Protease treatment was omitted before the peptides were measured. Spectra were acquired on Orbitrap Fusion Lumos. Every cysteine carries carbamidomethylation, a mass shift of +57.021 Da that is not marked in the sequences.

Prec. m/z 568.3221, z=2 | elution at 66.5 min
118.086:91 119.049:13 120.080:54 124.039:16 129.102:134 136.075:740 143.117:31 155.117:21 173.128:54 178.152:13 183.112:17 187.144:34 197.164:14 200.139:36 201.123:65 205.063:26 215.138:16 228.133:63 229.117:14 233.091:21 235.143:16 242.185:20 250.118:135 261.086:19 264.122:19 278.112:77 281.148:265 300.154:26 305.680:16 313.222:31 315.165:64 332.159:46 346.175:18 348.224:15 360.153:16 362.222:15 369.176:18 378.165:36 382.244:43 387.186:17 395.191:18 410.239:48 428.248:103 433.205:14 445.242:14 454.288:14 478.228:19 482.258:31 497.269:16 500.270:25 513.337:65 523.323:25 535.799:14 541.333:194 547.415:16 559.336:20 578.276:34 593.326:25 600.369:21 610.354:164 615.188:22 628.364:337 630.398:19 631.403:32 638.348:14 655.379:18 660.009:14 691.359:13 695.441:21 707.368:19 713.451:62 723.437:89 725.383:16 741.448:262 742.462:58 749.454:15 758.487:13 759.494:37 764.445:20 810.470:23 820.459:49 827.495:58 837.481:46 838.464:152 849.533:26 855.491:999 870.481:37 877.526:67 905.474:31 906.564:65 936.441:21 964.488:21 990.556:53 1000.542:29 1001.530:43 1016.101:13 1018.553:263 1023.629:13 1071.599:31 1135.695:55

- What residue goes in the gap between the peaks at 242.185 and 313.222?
  Here the gap is 71.037, a match for alanine (A) with its residue mass of 71.037.

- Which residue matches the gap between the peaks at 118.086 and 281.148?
  Observed difference: 163.062. Matching residue: tyrosine (Y). Residue mass: 163.063.

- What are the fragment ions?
  855.491 = b8 | 136.075 = Imm-Y | 628.364 = b6 | 281.148 = y2 | 1018.553 = b9 | 741.448 = b7 | 541.333 = b5 | 610.354 = b6-H2O | 838.464 = b8-NH3 | 250.118 = internal-NY-CO | 428.248 = b4 | 118.086 = y1 | 723.437 = b7-H2O | 278.112 = internal-NY | 201.123 = internal-IS | 513.337 = a5 | 315.165 = internal-SIN | 228.133 = internal-IN | 713.451 = a7 | 827.495 = a8 | 173.128 = internal-IS-CO | 990.556 = a9 | 410.239 = b4-H2O | 837.481 = b8-H2O | 1001.530 = b9-NH3 | 200.139 = internal-IN-CO | 378.165 = y3-NH3 | 578.276 = y5-NH3 | 313.222 = b3 | 1000.542 = b9-H2O | 300.154 = internal-LAD | 523.323 = b5-H2O | 600.369 = a6 | 242.185 = b2 | 478.228 = internal-SINY | 395.191 = y3 | 387.186 = internal-ADIS | 183.112 = internal-IS-H2O | 305.680 = b6-H2O++ | 362.222 = b7-H2O++ | 229.117 = internal-DI | 691.359 = y6-NH3

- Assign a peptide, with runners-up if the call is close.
  KLADISINYV
Certainty: near certain, 99%
Alternative assignments: none found

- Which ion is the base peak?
  m/z 855.491 corresponds to b8, i.e. the first 8 residues (KLADISIN), charge 1+.

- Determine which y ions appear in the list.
  y1, y2 and y3.

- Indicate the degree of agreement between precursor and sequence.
  The calculated value is m/z 568.3215, and the resulting error is +1.0 ppm.

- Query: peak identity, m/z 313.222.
  The signal at m/z 313.222 corresponds to b3, namely the first 3 residues (KLA), charge 1+.